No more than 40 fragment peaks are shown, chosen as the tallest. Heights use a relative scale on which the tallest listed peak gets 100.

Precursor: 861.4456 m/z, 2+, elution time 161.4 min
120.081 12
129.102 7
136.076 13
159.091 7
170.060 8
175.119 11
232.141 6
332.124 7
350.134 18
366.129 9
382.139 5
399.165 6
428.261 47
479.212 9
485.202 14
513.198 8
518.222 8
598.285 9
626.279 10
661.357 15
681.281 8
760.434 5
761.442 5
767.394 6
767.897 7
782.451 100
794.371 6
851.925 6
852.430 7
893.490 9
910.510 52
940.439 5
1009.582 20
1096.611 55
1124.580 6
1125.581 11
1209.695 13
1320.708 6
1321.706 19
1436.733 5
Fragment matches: 120.081 immonium F, 136.076 immonium Y, 175.119 y1, 232.141 y2, 332.124 b3-H2O, 350.134 b3, 366.129 internal SDY, 428.261 y4, 479.212 internal SDYL, 485.202 a4, 513.198 b4, 598.285 a5, 626.279 b5, 782.451 y8, 794.371 b7-H2O, 893.490 y9-NH3, 910.510 y9, 940.439 b8, 1009.582 y10, 1096.611 y11, 1209.695 y12
ID: FSDYLSVQPSGIPVGR, probability 99%
Chemical formula: C78H120N20O24
Bonds covered: 9 of 15
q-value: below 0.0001
Precursor neutral mass: 1720.877 Da
Stretches of unproven order: F1-D3, P9-I12, P13-V14

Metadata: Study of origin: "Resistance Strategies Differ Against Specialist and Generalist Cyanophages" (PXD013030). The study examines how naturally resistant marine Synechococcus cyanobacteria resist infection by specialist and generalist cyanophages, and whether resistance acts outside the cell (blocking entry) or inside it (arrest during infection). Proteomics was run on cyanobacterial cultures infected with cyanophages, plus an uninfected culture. Recorded for this sample: organism: Synechococcus; treatment: uninfected. Proteins were subjected to digestion with trypsin. How were the spectra acquired? On Q Exactive, using HCD.